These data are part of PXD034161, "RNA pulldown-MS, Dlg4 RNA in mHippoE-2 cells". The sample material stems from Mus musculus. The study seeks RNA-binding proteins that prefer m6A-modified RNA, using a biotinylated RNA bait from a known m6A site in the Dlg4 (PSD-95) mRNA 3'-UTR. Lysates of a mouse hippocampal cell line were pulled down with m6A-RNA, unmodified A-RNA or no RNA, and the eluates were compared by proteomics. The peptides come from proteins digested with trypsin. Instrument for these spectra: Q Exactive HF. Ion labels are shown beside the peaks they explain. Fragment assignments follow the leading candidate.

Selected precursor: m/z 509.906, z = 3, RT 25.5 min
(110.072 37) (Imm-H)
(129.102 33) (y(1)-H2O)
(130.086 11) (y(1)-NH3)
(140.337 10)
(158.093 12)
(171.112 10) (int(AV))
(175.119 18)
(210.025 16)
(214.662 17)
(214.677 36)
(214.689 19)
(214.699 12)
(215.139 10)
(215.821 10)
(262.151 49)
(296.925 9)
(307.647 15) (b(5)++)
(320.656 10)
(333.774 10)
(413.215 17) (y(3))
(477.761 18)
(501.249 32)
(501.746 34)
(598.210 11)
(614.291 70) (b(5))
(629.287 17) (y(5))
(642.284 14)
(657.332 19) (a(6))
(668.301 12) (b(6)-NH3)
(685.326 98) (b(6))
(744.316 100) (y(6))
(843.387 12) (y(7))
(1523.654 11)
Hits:
* DREVNAVDSEHEK [0.90]
Source protein: Insulin-degrading enzyme (Ide, Q9JHR7)
Protein positions: 180-192
Observed mass: 1526.696 Da